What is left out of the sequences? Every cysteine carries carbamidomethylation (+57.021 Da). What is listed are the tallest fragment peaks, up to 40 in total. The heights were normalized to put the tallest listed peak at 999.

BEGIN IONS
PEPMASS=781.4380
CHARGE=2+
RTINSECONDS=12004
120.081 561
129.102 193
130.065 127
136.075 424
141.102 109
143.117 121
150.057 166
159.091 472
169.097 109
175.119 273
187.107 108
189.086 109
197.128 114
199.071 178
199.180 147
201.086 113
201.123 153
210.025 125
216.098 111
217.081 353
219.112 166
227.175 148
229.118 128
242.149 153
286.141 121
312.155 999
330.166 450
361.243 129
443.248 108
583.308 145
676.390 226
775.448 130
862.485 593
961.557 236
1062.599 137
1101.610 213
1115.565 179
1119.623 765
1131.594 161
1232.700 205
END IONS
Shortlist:
1. DTLLGTVSVSDILTK | 99%
Calculated monoisotopic mass: 1560.8611 Da; Precursor error: +0.3 ppm; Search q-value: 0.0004; Observed mass: 1560.861 Da; Order not fixed by the main ion series: D1-T2, S10-I12, L13-K15
Marked peaks: 129.10 y_1-H2O; 169.10 internal VS-H2O; 187.11 internal VS; 189.09 a_2; 199.07 b_2-H2O; 199.18 internal LL-CO; 201.12 internal TV; 217.08 b_2; 227.18 internal LL; 229.12 internal DI; 312.16 b_3-H2O; 330.17 b_3; 361.24 y_3; 443.25 b_4; 583.31 b_6-H2O; 676.39 y_6; 775.45 y_7; 862.49 y_8; 961.56 y_9; 1062.60 y_10; 1101.61 y_11-H2O; 1119.62 y_11; 1232.70 y_12

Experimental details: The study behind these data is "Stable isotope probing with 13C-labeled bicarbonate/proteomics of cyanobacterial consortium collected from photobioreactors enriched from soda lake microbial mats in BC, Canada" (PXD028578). The biological source of the sample is Phormidium sp. OSCR. The sample was digested using trypsin. The fragmentation method was HCD, and the measurements were made on Q Exactive.